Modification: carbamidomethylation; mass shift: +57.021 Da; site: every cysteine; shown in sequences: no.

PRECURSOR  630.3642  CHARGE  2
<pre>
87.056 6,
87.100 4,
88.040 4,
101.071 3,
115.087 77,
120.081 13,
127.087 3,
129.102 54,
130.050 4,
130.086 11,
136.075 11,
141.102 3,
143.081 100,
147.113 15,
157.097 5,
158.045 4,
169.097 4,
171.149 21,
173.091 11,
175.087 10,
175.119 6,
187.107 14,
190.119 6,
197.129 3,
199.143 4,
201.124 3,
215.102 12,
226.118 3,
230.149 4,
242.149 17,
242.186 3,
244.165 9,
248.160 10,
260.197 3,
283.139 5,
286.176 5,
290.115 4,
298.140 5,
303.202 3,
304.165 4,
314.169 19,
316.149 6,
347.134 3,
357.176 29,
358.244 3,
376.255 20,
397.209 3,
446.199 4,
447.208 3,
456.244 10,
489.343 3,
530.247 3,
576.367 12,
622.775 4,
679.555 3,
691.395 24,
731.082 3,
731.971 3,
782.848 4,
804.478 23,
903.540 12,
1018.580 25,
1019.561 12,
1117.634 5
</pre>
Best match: [Carbamyl]-VVDVLDSIKTK [99%]
Mods: carbamylation on the N-terminus
Molecular formula: C55H98N14O19
Intensity explained: 72%
Observed mass: 1258.714 Da
Order not fixed by the main ion series: none
Fragment annotation:
D immonium 88.040
a1 115.087
y1-18 129.102
y1-17 130.086
b1 143.081
y1 147.113
int. VD-28 187.107
int. SI 201.124
int. VD 215.102
y2-18 230.149
b2 242.149
int. IK 242.186
y2 248.160
int. LDS-18 298.140
int. VDV 314.169
int. LDS 316.149
b3 357.176
y3-18 358.244
y3 376.255
b4 456.244
y4 489.343
y5 576.367
y6 691.395
y7 804.478
y8 903.540
y9 1018.580
y10 1117.634

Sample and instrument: The sample was taken from Homo sapiens. Recorded for this sample: material: lung tissue; clinical group: lung squamous cell carcinoma tumor; method: label-free LC-MS/MS, Q Exactive, basic reversed-phase fractionation; fraction: bRPLC fraction 03. Digest: trypsin. For these spectra the fragmentation method was HCD.